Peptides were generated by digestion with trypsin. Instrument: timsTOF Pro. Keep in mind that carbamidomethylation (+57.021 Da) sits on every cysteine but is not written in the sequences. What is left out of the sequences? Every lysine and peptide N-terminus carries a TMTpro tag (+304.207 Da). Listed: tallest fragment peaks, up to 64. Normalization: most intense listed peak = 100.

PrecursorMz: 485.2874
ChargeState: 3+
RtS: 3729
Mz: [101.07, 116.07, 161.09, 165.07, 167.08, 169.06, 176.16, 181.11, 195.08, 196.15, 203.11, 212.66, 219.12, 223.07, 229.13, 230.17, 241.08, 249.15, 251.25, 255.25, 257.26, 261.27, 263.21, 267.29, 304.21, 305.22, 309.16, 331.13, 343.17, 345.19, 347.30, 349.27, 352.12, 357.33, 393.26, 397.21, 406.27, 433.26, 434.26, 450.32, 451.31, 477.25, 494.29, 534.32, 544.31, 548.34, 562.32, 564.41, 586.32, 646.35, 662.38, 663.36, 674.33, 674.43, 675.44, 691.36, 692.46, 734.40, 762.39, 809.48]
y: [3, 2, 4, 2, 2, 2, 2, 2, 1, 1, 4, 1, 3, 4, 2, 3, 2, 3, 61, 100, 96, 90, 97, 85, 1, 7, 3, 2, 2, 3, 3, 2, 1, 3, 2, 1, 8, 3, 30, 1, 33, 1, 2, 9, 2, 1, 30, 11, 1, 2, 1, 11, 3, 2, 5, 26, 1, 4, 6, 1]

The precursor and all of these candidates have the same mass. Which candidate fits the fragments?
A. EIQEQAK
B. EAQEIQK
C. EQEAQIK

C, namely EQEAQIK. b and y ion matches: 1 for A, 3 for B and 6 for C.

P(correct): 0.95
Ions assigned:
b1+	434.26
b2+	562.32
b3+	691.36
y2+	564.41
a3+	663.36
a2+	534.32
b4+	762.39
y3-NH3+	675.44
a4+	734.40
b3-NH3+	674.33
b2-H2O+	544.31
y3+	692.46